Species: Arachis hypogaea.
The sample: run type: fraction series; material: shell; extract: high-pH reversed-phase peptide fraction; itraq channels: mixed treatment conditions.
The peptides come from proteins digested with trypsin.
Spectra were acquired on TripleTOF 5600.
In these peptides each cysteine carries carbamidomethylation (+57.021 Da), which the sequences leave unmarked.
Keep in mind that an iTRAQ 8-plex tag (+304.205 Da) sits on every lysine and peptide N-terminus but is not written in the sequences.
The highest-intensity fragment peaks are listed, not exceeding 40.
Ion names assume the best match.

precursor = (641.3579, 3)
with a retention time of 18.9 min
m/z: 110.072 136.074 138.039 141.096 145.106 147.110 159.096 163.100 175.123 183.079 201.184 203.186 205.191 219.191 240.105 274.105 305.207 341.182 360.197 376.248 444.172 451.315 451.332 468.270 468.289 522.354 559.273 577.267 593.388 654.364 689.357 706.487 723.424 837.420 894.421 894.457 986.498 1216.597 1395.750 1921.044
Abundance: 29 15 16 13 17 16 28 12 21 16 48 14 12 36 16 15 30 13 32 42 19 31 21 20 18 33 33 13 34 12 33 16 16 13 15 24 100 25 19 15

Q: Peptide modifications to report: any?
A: The answer is no.

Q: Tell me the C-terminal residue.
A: K = lysine.

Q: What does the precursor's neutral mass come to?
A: With 1.00728 as the proton mass, (m/z − 1.00728) × 3 = 1921.052 Da.

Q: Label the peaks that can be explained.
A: Imm-H 110.072; b1+ 376.248; y1+ 451.315; y2+ 522.354; b8++ 559.273; y3+ 593.388; y4+ 706.487; b7+ 986.498; b9+ 1216.597

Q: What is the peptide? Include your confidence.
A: APHGGFDMVIAAK
Reliability: 0.99

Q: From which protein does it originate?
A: Riboflavin synthase (Ahy_A03g015634, A0A445E0T7), residues 102 to 114 (shared; other genes: 2).

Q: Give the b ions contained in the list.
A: b1, b7, b8 and b9.

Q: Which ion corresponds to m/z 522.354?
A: The ion y2+ gives the peak at m/z 522.354; it corresponds to the last 2 residues (AK), charge 1+.